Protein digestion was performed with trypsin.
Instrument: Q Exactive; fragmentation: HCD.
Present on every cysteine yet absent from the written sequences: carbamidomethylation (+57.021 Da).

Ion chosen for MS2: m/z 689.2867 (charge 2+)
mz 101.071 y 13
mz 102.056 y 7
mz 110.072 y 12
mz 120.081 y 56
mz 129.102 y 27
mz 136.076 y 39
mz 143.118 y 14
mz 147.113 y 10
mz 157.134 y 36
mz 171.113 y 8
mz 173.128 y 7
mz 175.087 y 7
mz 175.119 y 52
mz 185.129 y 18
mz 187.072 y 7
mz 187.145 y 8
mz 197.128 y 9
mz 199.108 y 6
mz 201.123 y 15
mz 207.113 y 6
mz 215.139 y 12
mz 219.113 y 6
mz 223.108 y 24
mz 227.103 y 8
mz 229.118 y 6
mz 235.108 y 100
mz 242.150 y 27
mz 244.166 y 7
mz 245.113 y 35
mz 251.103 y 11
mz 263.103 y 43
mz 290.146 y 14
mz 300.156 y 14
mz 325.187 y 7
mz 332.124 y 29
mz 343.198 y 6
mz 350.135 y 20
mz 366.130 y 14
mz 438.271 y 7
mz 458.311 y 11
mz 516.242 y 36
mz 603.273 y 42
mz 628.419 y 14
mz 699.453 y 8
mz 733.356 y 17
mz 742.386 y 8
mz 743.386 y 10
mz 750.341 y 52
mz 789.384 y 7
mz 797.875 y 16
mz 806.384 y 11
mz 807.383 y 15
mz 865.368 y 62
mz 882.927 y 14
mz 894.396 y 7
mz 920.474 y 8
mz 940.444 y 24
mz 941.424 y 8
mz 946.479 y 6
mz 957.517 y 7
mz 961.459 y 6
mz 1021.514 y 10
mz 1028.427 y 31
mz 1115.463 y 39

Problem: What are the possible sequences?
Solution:
1. DFSYDFSPEDR (0.99)

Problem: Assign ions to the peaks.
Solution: 235.108 -> a2; 865.368 -> y7; 120.081 -> immonium F; 175.119 -> y1; 750.341 -> y6; 263.103 -> b2; 603.273 -> y5; 136.076 -> immonium Y; 1115.463 -> y9; 516.242 -> y4; 1028.427 -> y8; 332.124 -> b3-H2O; 223.108 -> internal SY-CO; 350.135 -> b3; 366.130 -> internal SYD; 290.146 -> y2; 251.103 -> internal SY; 227.103 -> internal PE; 102.056 -> immonium E; 199.108 -> internal PE-CO

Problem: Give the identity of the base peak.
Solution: m/z 235.108 is labelled a2, which refers to the first 2 residues (DF), charge 1+, minus CO.

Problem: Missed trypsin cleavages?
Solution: No site was missed.